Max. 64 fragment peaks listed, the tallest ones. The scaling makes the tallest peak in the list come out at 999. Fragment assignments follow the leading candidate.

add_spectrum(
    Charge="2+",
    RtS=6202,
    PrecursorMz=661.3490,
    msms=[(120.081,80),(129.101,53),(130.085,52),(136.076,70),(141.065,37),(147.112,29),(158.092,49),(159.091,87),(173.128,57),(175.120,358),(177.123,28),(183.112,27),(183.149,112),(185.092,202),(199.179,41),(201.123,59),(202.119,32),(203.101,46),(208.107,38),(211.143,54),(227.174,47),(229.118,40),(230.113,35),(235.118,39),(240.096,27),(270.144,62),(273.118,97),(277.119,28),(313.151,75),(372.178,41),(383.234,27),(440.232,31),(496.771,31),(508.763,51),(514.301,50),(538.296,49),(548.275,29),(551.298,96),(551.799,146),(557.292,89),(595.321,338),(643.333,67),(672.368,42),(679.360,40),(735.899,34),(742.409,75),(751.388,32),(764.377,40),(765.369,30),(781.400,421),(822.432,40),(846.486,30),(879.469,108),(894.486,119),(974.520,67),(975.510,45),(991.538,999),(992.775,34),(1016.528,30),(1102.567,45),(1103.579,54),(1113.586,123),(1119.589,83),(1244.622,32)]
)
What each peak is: 136.076 [immonium Y], 158.092 [y1-NH3], 159.091 [immonium W], 173.128 [internal SL-CO], 175.120 [y1], 183.112 [internal SL-H2O], 183.149 [internal PI-CO], 185.092 [b2-H2O], 201.123 [internal SL], 202.119 [internal TQ-CO], 203.101 [b2], 211.143 [internal PI], 230.113 [internal TQ], 313.151 [b3-H2O], 538.296 [y4], 551.298 [y9-H2O++], 595.321 [y5], 764.377 [y6-NH3], 781.400 [y6], 894.486 [y7], 974.520 [y8-NH3], 991.538 [y8], 1102.567 [y9-NH3], 1103.579 [y9-NH3 isotope], 1119.589 [y9]
Candidates, best first: {"TTQPIWGSLYR": "confident"}
Theoretical neutral mass: 1320.6826 Da
Cleavages seen: 7 of 10
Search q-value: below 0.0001
Organism: Homo sapiens
Residues the ladder does not order: S8-Y10

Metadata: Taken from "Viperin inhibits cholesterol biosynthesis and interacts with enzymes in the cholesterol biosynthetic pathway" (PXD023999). The sample was obtained from Homo sapiens. Sample conditions: strain: HEK293T; material: cells; genotype: 3x-FLAG-viperin overexpression; treatment: anti-FLAG pull-down; extract: anti-FLAG immunoprecipitation. Peptides were produced with trypsin as the protease. Instrument = Orbitrap Fusion; fragmentation = HCD.